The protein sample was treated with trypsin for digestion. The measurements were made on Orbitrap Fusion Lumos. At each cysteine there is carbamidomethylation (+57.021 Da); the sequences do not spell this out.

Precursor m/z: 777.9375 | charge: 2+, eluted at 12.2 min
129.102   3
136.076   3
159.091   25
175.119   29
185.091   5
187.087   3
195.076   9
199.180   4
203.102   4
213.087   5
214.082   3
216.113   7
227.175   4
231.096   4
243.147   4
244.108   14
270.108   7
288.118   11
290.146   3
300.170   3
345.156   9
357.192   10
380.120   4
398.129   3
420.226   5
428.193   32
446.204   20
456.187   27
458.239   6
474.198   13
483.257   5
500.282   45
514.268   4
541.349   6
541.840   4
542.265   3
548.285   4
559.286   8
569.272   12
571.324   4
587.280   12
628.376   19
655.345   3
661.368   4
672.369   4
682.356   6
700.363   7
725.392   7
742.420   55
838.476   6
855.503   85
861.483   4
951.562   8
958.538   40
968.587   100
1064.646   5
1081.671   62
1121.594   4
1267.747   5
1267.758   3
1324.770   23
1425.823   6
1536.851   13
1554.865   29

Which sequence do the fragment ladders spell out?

The precursor has m/z 777.9375 and charge 2+, which gives a neutral mass of 1553.860 Da.

From the C-terminus, the y series, with water plus one proton (19.018) as its origin:
y1 175.119: +156.101 = R
y2 290.146: +115.027 = D
y4 500.282: +210.136 = tentatively L/I + P, order unknown
y5 628.376: +128.094 = K
y6 742.420: +114.044 = N
y7 855.503: +113.083 = L/I
y8 968.587: +113.084 = L/I
y9 1081.671: +113.084 = L/I
y10 1267.747: +186.076 = W
y11 1324.770: +57.023 = G
y12 1425.823: +101.053 = T
Whole peptide (MH+) minus the last y ion: 129.04 = E

With a proton (1.007) as the starting point, the b ladder from the N-terminus reads:
b2 231.096: +230.089 = tentatively E + T, order unknown
b3 288.118: +57.022 = G
b4 474.198: +186.080 = W
b5 587.280: +113.082 = L/I
b6 700.363: +113.083 = L/I

Result: ETGWLLLNK[210.136 Da]DR, incomplete where a mass is shown. I and L are not distinguished.

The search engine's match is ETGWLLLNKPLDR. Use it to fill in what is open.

PL weighs 210.137, for the gap of 210.136.
Its calculated mass is 1553.857 Da, and the precursor gives 1553.860.

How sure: confident
Peak identities:
159.091: immonium W
175.119: y1
199.180: internal-LL-CO
203.102: a2
213.087: b2-H2O
216.113: internal-GW-CO
227.175: internal-LL
231.096: b2
243.147: internal-NK
244.108: internal-GW
270.108: b3-H2O
288.118: b3
290.146: y2
300.170: internal-WL
345.156: internal-TGW
357.192: internal-GWL
446.204: a4
456.187: b4-H2O
458.239: internal-TGWL
474.198: b4
483.257: y4-NH3
500.282: y4
559.286: a5
569.272: b5-H2O
587.280: b5
628.376: y5
672.369: a6
682.356: b6-H2O
700.363: b6
725.392: y6-NH3
742.420: y6
838.476: y7-NH3
855.503: y7
951.562: y8-NH3
968.587: y8
1064.646: y9-NH3
1081.671: y9
1267.747: y10
1324.770: y11
1425.823: y12
1554.865: parent